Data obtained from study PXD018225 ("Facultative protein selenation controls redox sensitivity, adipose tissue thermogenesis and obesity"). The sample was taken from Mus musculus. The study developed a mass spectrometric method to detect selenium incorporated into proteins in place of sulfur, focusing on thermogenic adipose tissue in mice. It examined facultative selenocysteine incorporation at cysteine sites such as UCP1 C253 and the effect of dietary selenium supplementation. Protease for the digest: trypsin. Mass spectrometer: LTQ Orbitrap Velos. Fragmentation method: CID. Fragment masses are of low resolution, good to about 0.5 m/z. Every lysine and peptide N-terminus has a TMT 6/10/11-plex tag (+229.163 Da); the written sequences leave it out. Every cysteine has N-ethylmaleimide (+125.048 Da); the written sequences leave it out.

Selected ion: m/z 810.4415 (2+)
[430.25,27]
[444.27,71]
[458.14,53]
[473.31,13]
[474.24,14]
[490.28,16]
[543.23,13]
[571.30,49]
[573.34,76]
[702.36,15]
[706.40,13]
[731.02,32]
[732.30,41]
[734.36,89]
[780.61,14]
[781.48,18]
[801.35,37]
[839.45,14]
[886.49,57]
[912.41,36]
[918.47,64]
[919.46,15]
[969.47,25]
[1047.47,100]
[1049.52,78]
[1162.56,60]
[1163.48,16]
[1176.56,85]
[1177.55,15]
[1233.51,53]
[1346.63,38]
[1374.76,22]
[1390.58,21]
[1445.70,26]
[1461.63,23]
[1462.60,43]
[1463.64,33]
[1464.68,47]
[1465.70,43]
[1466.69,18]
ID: CLYALEEGIVR
Reliability: secure
Elemental formula: C70[13C]4H119N16[15N]O21S | Theoretical neutral mass: 1618.8592 Da | Mass error: +5.7 ppm | Intensity explained: 69% | Bonds covered: 9 of 10 | Species: Mus musculus | Measured neutral mass: 1618.868 Da
Peak assignments: 444.27: y4, 573.34: y5, 702.36: y6, 886.49: y8, 1049.52: y9, 1162.56: y10, 458.14: b1, 571.30: b2, 734.36: b3, 918.47: b5, 1047.47: b6, 1176.56: b7, 1233.51: b8, 1346.63: b9, 1445.70: b10, 430.25: a1, 543.23: a2, 706.40: a3, 801.35: parent-18^2, 919.46: b5 13C, 1163.48: y10 13C, 1177.55: b7 13C